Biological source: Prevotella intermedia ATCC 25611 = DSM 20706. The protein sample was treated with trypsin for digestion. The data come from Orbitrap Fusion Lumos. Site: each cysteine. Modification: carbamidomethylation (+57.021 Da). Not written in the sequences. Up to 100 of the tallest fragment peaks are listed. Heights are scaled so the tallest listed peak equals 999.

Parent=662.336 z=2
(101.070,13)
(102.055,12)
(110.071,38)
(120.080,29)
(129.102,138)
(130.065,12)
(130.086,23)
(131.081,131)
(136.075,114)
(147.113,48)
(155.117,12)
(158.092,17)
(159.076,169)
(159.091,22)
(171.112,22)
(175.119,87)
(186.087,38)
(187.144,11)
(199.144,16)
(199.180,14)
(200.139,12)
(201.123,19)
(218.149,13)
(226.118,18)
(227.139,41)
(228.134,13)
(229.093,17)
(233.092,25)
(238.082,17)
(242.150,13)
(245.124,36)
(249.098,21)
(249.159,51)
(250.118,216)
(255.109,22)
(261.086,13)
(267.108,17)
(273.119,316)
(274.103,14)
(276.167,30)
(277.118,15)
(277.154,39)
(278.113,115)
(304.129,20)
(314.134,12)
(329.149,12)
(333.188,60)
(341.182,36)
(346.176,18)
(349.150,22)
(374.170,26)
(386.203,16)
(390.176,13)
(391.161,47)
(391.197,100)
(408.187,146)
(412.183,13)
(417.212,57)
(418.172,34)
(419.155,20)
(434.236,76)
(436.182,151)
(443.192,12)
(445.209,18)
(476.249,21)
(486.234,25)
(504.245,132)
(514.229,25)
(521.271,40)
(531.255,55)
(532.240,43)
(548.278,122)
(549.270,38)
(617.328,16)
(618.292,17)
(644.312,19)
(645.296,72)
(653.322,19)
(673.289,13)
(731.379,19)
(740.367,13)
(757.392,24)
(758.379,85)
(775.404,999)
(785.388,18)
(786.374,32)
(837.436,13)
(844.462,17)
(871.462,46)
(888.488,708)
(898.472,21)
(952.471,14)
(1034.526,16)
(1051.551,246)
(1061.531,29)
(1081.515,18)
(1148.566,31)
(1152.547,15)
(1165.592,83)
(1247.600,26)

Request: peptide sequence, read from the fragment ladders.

Precursor: m/z 662.336; charge: 2+; neutral mass: 1322.657 Da.

Starting from water plus a proton (19.018), the y series reads from the C-terminus:
y1 175.119: +156.101 = R
y2 276.167: +101.048 = T
y3 333.188: +57.021 = G
y4 434.236: +101.048 = T
y5 548.278: +114.042 = N
y7 775.404: +227.126 = possibly A + R, or L/I + N, or Q + V (order not shown)
y8 888.488: +113.084 = L/I
y9 1051.551: +163.063 = Y
y10 1165.592: +114.041 = N
Remaining mass between the last y ion and MH+: 158.07 = possibly A + S, or G + T (order not shown)

b series from the N-terminal end, starting value H+ (1.007):
b2 159.076: +158.069 = possibly A + S, or G + T (order not shown)
b3 273.119: +114.043 = N
b4 436.182: +163.063 = Y
b5 549.270: +113.088 = L/I

These steps get as far as <gap 158.069>NYL<gap 227.126>NTGTR, leaving the gaps open. Leu and Ile weigh the same, so both are written L.

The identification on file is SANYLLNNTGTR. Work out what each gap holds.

158.069 = SA (calculated 158.069)
227.126 = LN (calculated 227.127)
Calculated mass 1322.658 Da; observed 1322.657 Da.

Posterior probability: 99%
Interpreted peaks: 131.081 -> a2, 136.075 -> immonium Y, 158.092 -> y1-NH3, 159.076 -> b2, 175.119 -> y1, 186.087 -> int(AN), 200.139 -> int(LN-CO), 228.134 -> int(LN), 229.093 -> int(NN), 245.124 -> a3, 249.159 -> int(YL-CO), 250.118 -> int(NY-CO), 255.109 -> b3-H2O, 273.119 -> b3, 276.167 -> y2, 277.154 -> int(YL), 278.113 -> int(NY), 333.188 -> y3, 349.150 -> int(ANY), 391.197 -> int(NYL), 408.187 -> a4, 417.212 -> y4-NH3, 418.172 -> b4-H2O, 419.155 -> b4-NH3, 434.236 -> y4, 436.182 -> b4, 521.271 -> a5, 531.255 -> b5-H2O, 532.240 -> b5-NH3, 548.278 -> y5, 549.270 -> b5, 644.312 -> y6-H2O, 645.296 -> y6-NH3, 757.392 -> y7-H2O, 758.379 -> b7-H2O, 775.404 -> y7, 871.462 -> y8-NH3, 888.488 -> y8, 1034.526 -> y9-NH3, 1051.551 -> y9, 1148.566 -> y10-NH3, 1165.592 -> y10